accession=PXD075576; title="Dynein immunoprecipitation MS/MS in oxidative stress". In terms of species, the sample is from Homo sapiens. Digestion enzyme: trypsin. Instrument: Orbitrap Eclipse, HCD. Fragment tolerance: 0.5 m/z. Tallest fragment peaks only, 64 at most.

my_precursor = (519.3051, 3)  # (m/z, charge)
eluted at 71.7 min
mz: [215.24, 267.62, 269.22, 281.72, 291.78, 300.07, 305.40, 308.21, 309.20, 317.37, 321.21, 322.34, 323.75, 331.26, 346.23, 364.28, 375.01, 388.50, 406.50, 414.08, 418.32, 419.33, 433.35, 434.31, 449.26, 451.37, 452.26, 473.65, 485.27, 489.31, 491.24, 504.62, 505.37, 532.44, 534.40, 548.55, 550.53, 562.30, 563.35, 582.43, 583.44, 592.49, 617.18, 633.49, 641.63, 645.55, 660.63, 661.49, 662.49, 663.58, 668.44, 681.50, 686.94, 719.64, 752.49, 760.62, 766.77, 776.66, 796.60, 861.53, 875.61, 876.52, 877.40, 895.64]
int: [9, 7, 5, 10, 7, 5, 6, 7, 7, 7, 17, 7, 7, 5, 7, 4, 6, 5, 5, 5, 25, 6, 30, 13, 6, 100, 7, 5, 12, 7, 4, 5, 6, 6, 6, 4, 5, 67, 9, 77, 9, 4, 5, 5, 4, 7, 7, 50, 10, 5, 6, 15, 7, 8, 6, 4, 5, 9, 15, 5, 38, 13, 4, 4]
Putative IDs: {"[TMTpro]-QEVVDVMK[TMTpro]": "99%"}
Chemical formula: C56[13C]14H120N12[15N]4O20S; Precursor mass error: -0.1 ppm; Matched intensity: 59%; Bonds covered: 7 of 7; Protein: Golgin subfamily A member 4 (GOLGA4, Q13439); Position in protein: 464-471; Organism: Homo sapiens; Neutral mass: 1554.893 Da; Residues the ladder does not order: none
Marked peaks:
  451.37 y1 +K[TMTpro]
  582.43 y2 +M
  681.50 y3 +V
  796.60 y4 +D
  895.64 y5 +V
  433.35 b1 +[TMTpro]-Q
  281.72 b2²⁺ +E
  661.49 b3 +V
  760.62 b4 +V
  875.61 b5 +D
  534.40 a2
  633.49 a3
  562.30 b2 or y7²⁺
  452.26 y1 M+1
  583.44 y2 M+1
  662.49 b3 M+1
  876.52 b5 M+1